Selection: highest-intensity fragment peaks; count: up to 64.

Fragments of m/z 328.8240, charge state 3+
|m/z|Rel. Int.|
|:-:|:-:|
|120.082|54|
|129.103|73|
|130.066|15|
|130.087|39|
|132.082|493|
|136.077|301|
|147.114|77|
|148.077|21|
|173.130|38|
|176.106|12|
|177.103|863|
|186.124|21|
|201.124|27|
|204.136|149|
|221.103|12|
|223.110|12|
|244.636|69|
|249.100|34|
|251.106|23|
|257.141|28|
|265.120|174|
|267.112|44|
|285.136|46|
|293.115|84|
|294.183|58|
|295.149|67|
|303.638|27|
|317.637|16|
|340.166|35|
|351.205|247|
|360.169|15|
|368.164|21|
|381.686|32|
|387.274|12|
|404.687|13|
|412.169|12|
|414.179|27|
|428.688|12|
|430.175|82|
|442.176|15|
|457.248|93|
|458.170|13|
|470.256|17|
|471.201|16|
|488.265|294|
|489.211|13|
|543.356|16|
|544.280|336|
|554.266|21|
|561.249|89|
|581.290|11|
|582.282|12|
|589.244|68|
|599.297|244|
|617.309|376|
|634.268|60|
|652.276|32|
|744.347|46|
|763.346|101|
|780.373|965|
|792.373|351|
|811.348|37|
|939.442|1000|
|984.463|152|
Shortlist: {"[Carbamidomethyl]-FYEHFGK": 0.85}
Calculated mass: 983.4501 Da; Error: +0.1 ppm; Bonds covered: 6 of 6
Fragment matches: y1 (147.114), y2 (204.136), y3 (351.205), y3(2+) (176.106), y4 (488.265), y4(2+) (244.636), y5 (617.309), y6 (780.373), b2 (368.164), b4 (634.268), b4(2+) (317.637), y1-H2O (129.103), y1-NH3 (130.087), y2-H2O (186.124), y4-H2O (470.256), y5-H2O (599.297), y6-NH3 (763.346), y6-H2O(2+) (381.686), a1 (177.103), a2 (340.166), prec (984.463), internal EH-H2O (249.100), internal HF-CO (257.141), internal YE-CO (265.120), internal EH (267.112), internal HF (285.136), internal YE (293.115), internal EHF (414.179), internal YEH (430.175), internal EHFG (471.201), immonium F (120.082), immonium Y (136.077)

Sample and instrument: The material is from Diplonema papillatum. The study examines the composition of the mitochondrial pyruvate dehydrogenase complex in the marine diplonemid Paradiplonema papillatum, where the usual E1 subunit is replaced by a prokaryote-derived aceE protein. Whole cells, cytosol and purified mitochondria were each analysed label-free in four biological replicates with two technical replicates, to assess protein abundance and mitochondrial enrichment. Recorded for this sample: strain: ATCC 50162; material: cells; medium: ocean salt medium with 1% horse serum and 0.04% yeast extract; time: late exponential phase. The digesting enzyme was trypsin. Acquired on LTQ Orbitrap Elite. Fragment peaks have been charge-reduced to 1+ wherever their charge could be determined.